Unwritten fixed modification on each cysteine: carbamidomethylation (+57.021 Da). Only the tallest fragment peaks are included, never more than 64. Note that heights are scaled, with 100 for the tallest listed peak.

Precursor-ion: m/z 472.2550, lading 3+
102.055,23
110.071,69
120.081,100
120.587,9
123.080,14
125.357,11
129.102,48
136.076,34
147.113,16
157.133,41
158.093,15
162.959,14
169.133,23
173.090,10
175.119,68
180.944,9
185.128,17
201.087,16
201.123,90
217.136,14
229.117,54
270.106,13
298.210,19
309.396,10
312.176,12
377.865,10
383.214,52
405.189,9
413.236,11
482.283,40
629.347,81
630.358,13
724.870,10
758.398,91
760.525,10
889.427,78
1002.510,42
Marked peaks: 102.055: Imm-E; 110.071: Imm-H; 120.081: Imm-F; 157.133: internal AL-28; 158.093: y1-17; 173.090: internal EA-28; 175.119: y1; 185.128: internal AL; 201.087: internal EA; 201.123: a2; 229.117: b2; 298.210: internal ALL; 312.176: y2; 383.214: y3; 413.236: b4; 482.283: y4; 629.347: y5; 758.398: y6; 889.427: y7; 1002.510: y8
Peptide call: VEALLMEFVAHR (0.99)
Modifications: none
Mass error: -0.5 ppm
Matched intensity: 78%
Cleavages seen: 9 of 11
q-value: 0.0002

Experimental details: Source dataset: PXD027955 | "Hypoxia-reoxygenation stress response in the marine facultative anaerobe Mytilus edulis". Species: Mytilus edulis. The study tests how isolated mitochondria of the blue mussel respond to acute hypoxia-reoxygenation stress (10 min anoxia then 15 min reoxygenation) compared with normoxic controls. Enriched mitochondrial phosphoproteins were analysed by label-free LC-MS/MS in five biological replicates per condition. Sample details: material: digestive gland mitochondria; extract: phosphoprotein enrichment; treatment: hypoxia-reoxygenation (10 min anoxia, 15 min reoxygenation). Peptides were generated by digestion with trypsin. Measured on Q Exactive.